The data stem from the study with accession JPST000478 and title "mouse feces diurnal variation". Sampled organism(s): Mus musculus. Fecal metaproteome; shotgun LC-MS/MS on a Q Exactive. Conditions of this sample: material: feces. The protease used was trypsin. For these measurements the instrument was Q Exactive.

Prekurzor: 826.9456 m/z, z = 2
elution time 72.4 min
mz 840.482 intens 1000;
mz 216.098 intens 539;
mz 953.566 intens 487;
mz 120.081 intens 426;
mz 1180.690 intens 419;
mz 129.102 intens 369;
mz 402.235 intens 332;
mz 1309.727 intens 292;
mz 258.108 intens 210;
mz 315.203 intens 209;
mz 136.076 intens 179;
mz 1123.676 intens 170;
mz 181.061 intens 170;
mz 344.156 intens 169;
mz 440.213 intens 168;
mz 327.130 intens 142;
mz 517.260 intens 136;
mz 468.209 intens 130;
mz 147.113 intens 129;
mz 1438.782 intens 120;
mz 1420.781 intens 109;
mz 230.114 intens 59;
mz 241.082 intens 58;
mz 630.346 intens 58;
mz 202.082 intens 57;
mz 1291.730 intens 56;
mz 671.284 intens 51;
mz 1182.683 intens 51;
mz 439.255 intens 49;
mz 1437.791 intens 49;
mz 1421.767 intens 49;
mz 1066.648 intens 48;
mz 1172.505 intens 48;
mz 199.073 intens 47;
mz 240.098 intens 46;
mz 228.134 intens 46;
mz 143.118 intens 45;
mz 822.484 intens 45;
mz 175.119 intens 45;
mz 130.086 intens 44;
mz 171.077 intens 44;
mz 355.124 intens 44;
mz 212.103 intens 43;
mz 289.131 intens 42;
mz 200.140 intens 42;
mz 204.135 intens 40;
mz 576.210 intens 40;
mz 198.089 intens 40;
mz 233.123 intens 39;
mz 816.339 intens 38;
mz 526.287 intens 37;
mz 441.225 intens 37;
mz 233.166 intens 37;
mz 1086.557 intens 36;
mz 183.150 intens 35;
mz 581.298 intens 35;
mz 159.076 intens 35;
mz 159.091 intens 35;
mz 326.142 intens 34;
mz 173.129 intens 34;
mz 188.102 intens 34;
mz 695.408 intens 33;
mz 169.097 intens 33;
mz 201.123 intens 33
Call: SQQEGGILPLLDSPAK
Confidence: 99%
Runners-up: none found
Chemical formula: C72H121N19O25
Bond coverage: 12 of 15
Observed mass: 1651.877 Da
Stretches of unproven order: S1-Q2, P9-L10, P14-A15
Fragment matches:
129.102: y1-18
130.086: y1-17
147.113: y1
169.097: internal PA
188.102: a2
198.089: b2-18
199.073: b2-17
200.140: y2-18
201.123: y2-17
216.098: b2
228.134: internal GGI
230.114: internal QE-28
240.098: internal QE-18
258.108: internal QE
315.203: y3
326.142: b3-18
327.130: b3-17
344.156: b3
402.235: y4
439.255: internal PLLD
517.260: y5
526.287: internal PLLDS
630.346: y6
840.482: y8
953.566: y9
1066.648: y10
1123.676: y11
1180.690: y12
1291.730: y13-18
1309.727: y13
1420.781: y14-17
1437.791: y14